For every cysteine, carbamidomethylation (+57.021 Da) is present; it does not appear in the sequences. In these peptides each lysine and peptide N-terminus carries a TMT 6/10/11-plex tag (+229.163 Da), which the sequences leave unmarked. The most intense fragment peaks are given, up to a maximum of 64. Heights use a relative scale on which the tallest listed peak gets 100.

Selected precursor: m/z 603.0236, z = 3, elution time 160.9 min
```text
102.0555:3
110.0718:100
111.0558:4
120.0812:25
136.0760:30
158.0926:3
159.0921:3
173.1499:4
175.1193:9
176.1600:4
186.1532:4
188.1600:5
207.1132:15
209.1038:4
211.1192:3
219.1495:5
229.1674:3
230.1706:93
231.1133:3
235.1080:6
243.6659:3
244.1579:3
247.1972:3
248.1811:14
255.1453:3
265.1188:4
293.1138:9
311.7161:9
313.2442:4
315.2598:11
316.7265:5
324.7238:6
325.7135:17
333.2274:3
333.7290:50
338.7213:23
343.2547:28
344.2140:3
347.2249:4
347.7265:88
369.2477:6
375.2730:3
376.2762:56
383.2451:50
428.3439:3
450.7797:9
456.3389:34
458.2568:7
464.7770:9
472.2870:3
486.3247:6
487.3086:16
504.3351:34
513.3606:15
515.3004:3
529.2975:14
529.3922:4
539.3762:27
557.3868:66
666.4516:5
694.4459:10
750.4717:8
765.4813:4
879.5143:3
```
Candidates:
#1 LLTHAYEFVQK [0.99]
Mods: only the fixed ones; Chemical formula: C80[13C]8H137N17[15N]2O21; Calculated mass: 1806.0446 Da; Error: +2.4 ppm; Matched intensity: 78%; Backbone bonds with an ion: 9 of 10; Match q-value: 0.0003; Protein: Small ribosomal subunit protein uS2c (rps2, Q4G3A3); Residues: 49-59; Observed mass: 1806.049 Da; Stretches of unproven order: F8-V9
Peak identities:
| m/z | ion |
|---|---|
| 102.0555 | immonium E |
| 110.0718 | immonium H |
| 120.0812 | immonium F |
| 136.0760 | immonium Y |
| 207.1132 | int. AY-CO |
| 209.1038 | int. HA |
| 230.1706 | cleaved tag |
| 235.1080 | int. AY |
| 244.1579 | y2-NH3^2 |
| 265.1188 | int. YE-CO |
| 293.1138 | int. YE |
| 315.2598 | a1 |
| 338.7213 | b4-H2O^2 |
| 343.2547 | b1 |
| 347.7265 | b4^2 |
| 376.2762 | y1 |
| 383.2451 | b5^2 |
| 428.3439 | a2 |
| 456.3389 | b2 |
| 464.7770 | b6^2 |
| 486.3247 | y2-H2O |
| 487.3086 | y2-NH3 |
| 504.3351 | y2 |
| 529.2975 | b7^2 |
| 529.3922 | a3 |
| 539.3762 | b3-H2O |
| 557.3868 | b3 |
| 666.4516 | a4 |
| 694.4459 | b4 |
| 750.4717 | y4 |
| 765.4813 | b5 |
| 879.5143 | y5 |

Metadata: The sample material stems from Emiliania huxleyi. enzyme=trypsin. For these measurements the instrument was Q Exactive HF and fragmentation was done by HCD.